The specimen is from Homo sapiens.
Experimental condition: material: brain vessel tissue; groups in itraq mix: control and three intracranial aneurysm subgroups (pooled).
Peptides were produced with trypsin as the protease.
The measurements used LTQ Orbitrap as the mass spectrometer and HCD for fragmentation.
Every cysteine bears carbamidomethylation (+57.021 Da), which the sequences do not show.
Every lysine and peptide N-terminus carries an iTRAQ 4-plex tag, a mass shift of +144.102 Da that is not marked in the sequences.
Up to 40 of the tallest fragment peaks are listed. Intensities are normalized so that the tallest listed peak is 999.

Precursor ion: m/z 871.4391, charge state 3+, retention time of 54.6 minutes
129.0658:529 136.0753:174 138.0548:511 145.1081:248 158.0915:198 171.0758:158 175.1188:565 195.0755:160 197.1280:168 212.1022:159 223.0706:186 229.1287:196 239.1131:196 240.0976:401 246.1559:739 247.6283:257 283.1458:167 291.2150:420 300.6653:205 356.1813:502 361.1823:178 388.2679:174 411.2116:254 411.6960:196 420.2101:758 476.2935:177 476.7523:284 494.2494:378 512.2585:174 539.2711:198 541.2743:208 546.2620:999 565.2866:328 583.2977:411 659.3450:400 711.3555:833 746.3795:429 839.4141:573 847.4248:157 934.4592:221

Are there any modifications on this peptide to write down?
None to report.

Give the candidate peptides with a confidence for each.
HETAQQLEVLEQQSTSLGQDAR - 0.99

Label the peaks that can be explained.
145.11 = intact tag, 158.09 = y1-17, 175.12 = y1, 229.13 = y2-17, 246.16 = y2, 247.63 = b3-18^2, 283.15 = b4-18^2, 356.18 = b5^2, 361.18 = y3, 411.21 = b2, 411.70 = b6-17^2, 420.21 = b6^2, 476.75 = b7^2, 494.25 = b3-18, 512.26 = b3, 541.27 = b8^2, 546.26 = y5, 565.29 = b4-18, 583.30 = b4, 659.35 = y6, 711.36 = b5, 746.38 = y7, 839.41 = b6, 847.42 = y8, 934.46 = y9

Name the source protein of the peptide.
Laminin subunit alpha-5 (LAMA5, O15230), residues 2227 to 2248.

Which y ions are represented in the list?
y1, y2, y3, y5, y6, y7, y8 and y9.